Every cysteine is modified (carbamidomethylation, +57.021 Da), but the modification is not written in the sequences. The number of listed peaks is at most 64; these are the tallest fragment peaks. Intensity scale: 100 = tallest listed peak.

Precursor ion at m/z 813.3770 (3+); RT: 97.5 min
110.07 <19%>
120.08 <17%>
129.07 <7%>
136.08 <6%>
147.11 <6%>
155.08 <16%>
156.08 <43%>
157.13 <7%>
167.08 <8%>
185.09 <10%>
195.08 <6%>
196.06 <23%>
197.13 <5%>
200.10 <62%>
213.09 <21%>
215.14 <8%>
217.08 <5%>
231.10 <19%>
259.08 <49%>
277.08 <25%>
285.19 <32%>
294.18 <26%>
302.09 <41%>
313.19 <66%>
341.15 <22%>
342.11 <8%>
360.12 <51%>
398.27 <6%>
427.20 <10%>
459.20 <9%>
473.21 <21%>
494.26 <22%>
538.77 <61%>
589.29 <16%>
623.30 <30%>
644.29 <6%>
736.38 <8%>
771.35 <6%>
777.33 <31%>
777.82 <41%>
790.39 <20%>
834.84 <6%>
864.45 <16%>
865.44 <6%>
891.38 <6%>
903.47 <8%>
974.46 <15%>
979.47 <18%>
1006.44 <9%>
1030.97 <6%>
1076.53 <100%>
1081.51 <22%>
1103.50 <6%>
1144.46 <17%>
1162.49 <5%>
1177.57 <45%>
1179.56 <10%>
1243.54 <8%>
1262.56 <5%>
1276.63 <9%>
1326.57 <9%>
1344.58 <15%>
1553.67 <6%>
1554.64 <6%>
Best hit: EM[+15.9949]TLNDGHTFVTPDQIEAEFK (confidence 99%)
Mods: oxidation on M2 | Elemental formula: C106H160N26O38S | Calculated mass: 2437.1108 Da | Error: -0.6 ppm | Share of listed intensity explained: 54% | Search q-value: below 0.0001 | Species: Liquorilactobacillus hordei | Measured neutral mass: 2437.109 Da | Residues whose order the peaks leave open: E1-M2, T3-L4, N5-F10, A18-E19
Matched peaks:
mz,ion
110.07,H immonium
120.08,F immonium
147.11,y1
197.13,int TL-H2O
213.09,b2-CH4SO
215.14,int TL
259.08,b2-H2O
277.08,b2
294.18,y2
341.15,int PDQ
360.12,b3-H2O
473.21,b4-H2O
494.26,y4
538.77,y9++
589.29,y10++
623.30,y5
736.38,y6
864.45,y7
974.46,y17++
979.47,y8
1076.53,y9
1081.51,y19++
1144.46,b10-H2O
1162.49,b10
1177.57,y10
1243.54,b11-H2O
1276.63,y11
1344.58,b12-H2O

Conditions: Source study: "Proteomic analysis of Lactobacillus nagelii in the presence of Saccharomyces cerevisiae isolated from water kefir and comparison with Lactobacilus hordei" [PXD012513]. Sample conditions: organism: Liquorilactobacillus hordei; strain: TMW 1.1822; material: whole culture cells; treatment: none (single culture); time: 10 hour; medium: water kefir medium. Digestion of the proteins employed trypsin. Instrument: Q Exactive HF; fragmentation: HCD.